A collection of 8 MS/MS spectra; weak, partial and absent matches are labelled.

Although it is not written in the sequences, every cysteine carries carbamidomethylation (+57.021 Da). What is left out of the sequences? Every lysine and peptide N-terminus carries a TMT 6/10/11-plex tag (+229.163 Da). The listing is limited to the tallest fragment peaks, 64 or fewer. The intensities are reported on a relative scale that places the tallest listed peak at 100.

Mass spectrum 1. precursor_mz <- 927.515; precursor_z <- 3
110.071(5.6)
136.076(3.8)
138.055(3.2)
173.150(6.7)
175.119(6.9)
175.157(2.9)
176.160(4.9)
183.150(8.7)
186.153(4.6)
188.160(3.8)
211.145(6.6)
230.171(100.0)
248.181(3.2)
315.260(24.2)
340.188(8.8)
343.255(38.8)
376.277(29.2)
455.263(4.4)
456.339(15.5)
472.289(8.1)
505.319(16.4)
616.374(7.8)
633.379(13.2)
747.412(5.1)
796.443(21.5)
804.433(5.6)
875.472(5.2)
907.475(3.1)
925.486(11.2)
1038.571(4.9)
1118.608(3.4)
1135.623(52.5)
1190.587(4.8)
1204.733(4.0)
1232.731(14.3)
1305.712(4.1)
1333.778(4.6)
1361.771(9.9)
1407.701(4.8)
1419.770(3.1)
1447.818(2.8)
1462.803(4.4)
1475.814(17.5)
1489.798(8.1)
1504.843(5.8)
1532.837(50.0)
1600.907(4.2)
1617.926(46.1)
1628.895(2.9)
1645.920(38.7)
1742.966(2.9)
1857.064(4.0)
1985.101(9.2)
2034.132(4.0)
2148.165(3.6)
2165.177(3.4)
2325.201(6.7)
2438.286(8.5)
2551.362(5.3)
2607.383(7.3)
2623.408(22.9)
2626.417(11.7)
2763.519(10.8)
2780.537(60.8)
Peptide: IICMGAKENGLPLEYQEK
Posterior probability: 99%
Monoisotopic mass: 2779.5221 Da | Bond coverage: 17 of 17
Explained peaks:
230.171,whole tag
2780.537,precursor
1135.623,y7
1532.837,b10
1617.926,a11
343.255,b1
1645.920,b11
376.277,y1
315.260,a1
796.443,y4
1475.814,b9
505.319,y2
456.339,b2
1232.731,b7
633.379,y3
925.486,y5
1361.771,b8
1985.101,b14
340.188,int PLE
183.150,int LP-CO
2438.286,y17
616.374,b3
2325.201,y16
211.145,int LP
1504.843,a10
804.433,b5
875.472,b6
747.412,b4
1038.571,y6
1333.778,a8
1204.733,a7
2034.132,y14
136.076,imm. Y
2148.165,b15
2165.177,y15
907.475,y5-H2O
1419.770,y10
1628.895,b11-NH3
1742.966,b12
1447.818,a9

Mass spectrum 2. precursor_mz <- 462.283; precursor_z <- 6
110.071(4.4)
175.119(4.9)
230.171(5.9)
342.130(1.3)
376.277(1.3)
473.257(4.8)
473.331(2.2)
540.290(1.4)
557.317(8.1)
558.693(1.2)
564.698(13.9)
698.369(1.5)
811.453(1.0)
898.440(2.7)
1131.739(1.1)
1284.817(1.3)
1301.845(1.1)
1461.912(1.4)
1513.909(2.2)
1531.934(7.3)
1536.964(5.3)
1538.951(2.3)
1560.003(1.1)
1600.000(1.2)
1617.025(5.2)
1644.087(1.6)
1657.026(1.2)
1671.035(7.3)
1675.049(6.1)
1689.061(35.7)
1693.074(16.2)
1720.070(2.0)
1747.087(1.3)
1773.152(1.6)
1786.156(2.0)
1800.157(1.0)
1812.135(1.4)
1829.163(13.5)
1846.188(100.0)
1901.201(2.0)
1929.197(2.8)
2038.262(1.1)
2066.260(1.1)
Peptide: KSQEGKPKEHTEPK
Posterior probability: 90%
Monoisotopic mass: 2767.6570 Da | Bond coverage: 5 of 13
Explained peaks:
230.171,whole tag
110.071,imm. H
1929.197,b9
473.331,y2
1901.201,a9
376.277,y1
2066.260,b10
2038.262,a10
1800.157,b8

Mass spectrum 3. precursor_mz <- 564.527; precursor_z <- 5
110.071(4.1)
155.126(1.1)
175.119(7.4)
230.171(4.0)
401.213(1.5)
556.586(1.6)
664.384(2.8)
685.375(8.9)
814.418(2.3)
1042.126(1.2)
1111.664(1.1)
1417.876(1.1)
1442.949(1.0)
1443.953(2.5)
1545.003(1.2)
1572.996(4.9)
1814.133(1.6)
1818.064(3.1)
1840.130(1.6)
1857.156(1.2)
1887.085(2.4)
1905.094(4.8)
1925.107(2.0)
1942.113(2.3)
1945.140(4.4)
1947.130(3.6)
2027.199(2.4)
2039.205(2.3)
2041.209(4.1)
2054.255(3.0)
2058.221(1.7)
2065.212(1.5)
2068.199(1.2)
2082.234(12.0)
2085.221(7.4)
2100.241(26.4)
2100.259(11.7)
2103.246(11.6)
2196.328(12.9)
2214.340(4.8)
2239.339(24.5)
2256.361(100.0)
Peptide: KESAVKQETESLHGSSGK
Posterior probability: 60%
Explained peaks:
1905.094,b11
110.071,imm. H
230.171,whole tag
1818.064,b10
664.384,y5
1887.085,b11-H2O

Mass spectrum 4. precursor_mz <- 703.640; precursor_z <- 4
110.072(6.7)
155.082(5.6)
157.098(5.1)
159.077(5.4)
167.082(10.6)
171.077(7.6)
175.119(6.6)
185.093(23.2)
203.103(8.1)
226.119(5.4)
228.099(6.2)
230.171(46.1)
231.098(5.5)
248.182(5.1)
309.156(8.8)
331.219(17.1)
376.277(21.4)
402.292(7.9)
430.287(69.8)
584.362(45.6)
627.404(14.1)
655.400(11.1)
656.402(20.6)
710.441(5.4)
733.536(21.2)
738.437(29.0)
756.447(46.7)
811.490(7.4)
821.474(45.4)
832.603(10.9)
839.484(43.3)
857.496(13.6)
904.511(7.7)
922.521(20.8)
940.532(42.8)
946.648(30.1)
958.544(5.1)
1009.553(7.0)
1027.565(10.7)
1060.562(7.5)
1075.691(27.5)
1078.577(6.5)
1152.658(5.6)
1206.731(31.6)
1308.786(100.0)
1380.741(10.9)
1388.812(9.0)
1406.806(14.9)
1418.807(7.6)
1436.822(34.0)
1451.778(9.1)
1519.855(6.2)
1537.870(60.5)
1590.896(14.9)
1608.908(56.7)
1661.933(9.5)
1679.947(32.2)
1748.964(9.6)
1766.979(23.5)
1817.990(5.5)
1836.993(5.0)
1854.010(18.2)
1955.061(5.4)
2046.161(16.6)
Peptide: TVPGATTTSSAATETMENVKK
Posterior probability: 99%
Monoisotopic mass: 2810.5304 Da | Bond coverage: 18 of 20
Explained peaks:
430.287,b2
1537.870,y9
1608.908,y10
756.447,b6
230.171,whole tag
584.362,b4
839.484,b7-H2O
940.532,b8-H2O
1436.822,y8
1679.947,y11
1206.731,y6
946.648,y4
738.437,b6-H2O
1075.691,y5
1766.979,y12
185.093,int TT-H2O
376.277,y1
733.536,y2
1854.010,y13
331.219,b1
1590.896,y10-H2O
627.404,a5
857.496,b7
655.400,b5
832.603,y3
1027.565,b9-H2O
1748.964,y12-H2O
1661.933,y11-H2O
203.103,int TT
402.292,a2
1418.807,y8-H2O
1519.855,y9-H2O
155.082,int PG
231.098,int TE
226.119,int PGA
159.077,int SA
1955.061,y14
958.544,b8
1836.993,y13-NH3

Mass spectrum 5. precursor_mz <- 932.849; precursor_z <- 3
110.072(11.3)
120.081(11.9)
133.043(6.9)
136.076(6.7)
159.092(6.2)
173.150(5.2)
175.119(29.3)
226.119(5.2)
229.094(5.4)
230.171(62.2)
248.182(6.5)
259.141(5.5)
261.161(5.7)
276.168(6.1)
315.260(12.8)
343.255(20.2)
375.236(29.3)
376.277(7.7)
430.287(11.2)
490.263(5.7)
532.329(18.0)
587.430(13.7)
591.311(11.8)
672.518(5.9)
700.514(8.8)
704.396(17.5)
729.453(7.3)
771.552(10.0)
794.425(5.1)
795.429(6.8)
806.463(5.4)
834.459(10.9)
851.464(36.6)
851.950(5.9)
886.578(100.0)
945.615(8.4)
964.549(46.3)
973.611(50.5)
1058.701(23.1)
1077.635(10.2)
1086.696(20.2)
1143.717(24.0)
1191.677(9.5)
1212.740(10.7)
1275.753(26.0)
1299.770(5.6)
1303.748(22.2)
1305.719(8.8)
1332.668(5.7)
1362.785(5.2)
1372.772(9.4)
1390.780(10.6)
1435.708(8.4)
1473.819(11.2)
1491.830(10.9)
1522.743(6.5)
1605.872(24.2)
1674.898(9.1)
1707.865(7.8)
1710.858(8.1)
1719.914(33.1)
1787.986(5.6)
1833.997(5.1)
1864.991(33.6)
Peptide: KIADSIGCSTNNILFLTDVTR
Posterior probability: 99%
Monoisotopic mass: 2795.5257 Da | Bond coverage: 20 of 20
Explained peaks:
886.578,b4
230.171,whole tag
973.611,b5
964.549,y8
851.464,y7
1719.914,b12
175.119,y1
375.236,y3
1275.753,a8
1605.872,b11
1143.717,b7
1058.701,a6
1303.748,b8
1086.696,b6
704.396,y6
587.430,b1
120.081,imm. F
591.311,y5
1473.819,b10-H2O
1491.830,b10
1390.780,b9
1077.635,y9
771.552,b3
1191.677,y10
1372.772,b9-H2O
700.514,b2
1305.719,y11
945.615,a5
1710.858,y15
133.043,imm. C(cam)
276.168,y2
851.950,b12-NH3^2+
672.518,a2
490.263,y4
261.161,int LF
259.141,y2-NH3
229.094,int NN
1362.785,a9

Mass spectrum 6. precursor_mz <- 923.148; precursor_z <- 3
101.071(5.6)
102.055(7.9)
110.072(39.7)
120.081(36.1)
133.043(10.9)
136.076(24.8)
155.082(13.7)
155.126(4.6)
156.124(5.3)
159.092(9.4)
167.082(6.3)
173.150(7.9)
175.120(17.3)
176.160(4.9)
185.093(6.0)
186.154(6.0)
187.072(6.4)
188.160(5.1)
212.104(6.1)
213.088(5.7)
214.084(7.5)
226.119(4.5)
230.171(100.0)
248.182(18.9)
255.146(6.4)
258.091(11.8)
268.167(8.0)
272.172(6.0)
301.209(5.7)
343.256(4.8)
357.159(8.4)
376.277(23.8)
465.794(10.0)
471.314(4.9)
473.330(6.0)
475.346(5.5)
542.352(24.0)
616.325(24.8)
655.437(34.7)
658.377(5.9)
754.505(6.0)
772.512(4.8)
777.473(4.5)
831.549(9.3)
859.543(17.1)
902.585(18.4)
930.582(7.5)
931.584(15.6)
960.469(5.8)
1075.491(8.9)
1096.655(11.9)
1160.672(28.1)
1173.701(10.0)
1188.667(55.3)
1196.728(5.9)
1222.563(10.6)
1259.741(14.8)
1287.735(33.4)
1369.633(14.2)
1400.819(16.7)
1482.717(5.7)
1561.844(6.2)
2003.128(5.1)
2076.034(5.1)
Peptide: AKNSAPCVIFFDEVDALCPR
Posterior probability: 90%
Monoisotopic mass: 2766.4239 Da | Bond coverage: 7 of 19
Explained peaks:
230.171,whole tag
120.081,imm. F
616.325,y5
902.585,a5
175.120,y1
859.543,b4
133.043,imm. C(cam)
465.794,b5^2+
831.549,a4
102.055,imm. E
930.582,b5
255.146,y2-NH3
272.172,y2
754.505,b3-H2O
301.209,b1
772.512,b3

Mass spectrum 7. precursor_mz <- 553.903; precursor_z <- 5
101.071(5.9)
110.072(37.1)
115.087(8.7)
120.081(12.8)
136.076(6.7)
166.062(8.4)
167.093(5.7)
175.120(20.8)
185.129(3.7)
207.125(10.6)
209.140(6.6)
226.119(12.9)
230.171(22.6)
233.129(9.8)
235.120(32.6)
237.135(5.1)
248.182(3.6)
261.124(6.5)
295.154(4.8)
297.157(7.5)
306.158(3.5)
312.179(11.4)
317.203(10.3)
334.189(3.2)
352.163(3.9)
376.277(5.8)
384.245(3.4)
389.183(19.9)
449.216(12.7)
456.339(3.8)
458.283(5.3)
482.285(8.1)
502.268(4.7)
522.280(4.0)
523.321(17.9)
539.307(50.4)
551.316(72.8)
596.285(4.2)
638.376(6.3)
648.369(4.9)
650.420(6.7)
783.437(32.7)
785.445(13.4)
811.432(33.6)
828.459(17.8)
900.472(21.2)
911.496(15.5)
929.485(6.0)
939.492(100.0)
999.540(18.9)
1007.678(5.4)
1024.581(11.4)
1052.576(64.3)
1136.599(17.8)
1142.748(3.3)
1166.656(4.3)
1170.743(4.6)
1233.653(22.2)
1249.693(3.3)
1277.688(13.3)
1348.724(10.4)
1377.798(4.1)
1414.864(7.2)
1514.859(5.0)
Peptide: SPHPYQLPQALAPHVDFVGGLHR
Posterior probability: 99%
Monoisotopic mass: 2764.4764 Da | Bond coverage: 18 of 22
Explained peaks:
939.492,b6
551.316,b3
1052.576,b7
539.307,y5
110.072,imm. H
811.432,b5
783.437,a5
235.120,int PH
230.171,whole tag
1233.653,y11
900.472,y8
175.120,y1
389.183,int PYQ
999.540,y9
523.321,a3
1136.599,y10
911.496,a6
785.445,y7
1277.688,b9
226.119,int PQ
120.081,imm. F
449.216,int PHVD
1024.581,a7
312.179,y2
207.125,int PH-CO
1348.724,b10
317.203,b1
233.129,int PY-CO
482.285,y4
297.157,int PQA
136.076,imm. Y
209.140,int HV-CO
261.124,int PY
638.376,y6
101.071,imm. Q
237.135,int HV
648.369,b4
295.154,y2-NH3
502.268,int PYQL
596.285,int PHVDF
522.280,y5-NH3
352.163,int HVD
185.129,int AL
306.158,int APH
1249.693,a9
334.189,int PHV

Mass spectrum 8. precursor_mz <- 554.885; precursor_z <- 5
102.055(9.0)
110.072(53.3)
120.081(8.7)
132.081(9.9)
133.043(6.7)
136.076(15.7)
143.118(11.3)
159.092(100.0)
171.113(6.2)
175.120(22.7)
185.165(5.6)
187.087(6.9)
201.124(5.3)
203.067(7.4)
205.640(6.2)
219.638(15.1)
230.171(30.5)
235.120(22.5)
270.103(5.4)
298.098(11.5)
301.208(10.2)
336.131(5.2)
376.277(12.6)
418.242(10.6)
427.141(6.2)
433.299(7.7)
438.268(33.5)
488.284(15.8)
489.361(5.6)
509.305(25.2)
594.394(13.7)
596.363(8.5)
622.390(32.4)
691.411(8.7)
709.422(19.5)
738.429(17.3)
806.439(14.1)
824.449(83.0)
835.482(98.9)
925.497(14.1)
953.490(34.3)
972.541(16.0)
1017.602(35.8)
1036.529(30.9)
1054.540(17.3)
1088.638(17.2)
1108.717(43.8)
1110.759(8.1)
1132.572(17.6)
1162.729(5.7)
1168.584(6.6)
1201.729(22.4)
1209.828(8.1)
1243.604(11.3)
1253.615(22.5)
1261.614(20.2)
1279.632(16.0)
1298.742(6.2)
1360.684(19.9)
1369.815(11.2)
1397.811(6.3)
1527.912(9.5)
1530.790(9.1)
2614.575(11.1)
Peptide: AHALSDETWGLVECHPHLALER
Posterior probability: 99%
Monoisotopic mass: 2769.3860 Da | Bond coverage: 17 of 21
Explained peaks:
159.092,imm. W
835.482,y7
824.449,b6
110.072,imm. H
953.490,b7
438.268,b2
622.390,b4
1036.529,b8-H2O
230.171,whole tag
509.305,b3
175.120,y1
235.120,int HP
1261.614,y10
1360.684,y11
709.422,b5
1132.572,y9
738.429,y6
1054.540,b8
972.541,y8
1279.632,b10-H2O
488.284,y4
219.638,b2^2+
806.439,b6-H2O
925.497,a7
594.394,a4
298.098,int CH
1243.604,y10-H2O
143.118,int GL-CO
418.242,y7^2+
301.208,b1
1530.790,y13
102.055,imm. E
691.411,b5-H2O
203.067,int SD
133.043,imm. C(cam)
1168.584,b19-H2O^2+
427.141,int ECH
171.113,int GL
270.103,int CH-CO
201.124,int LS

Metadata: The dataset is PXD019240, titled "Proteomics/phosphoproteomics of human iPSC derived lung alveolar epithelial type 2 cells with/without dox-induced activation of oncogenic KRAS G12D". Taxon: Homo sapiens. The protein sample was treated with trypsin for digestion. The instrument was Q Exactive HF-X. Processing: isotope clusters collapsed and converted to charge 1; other peaks left as measured.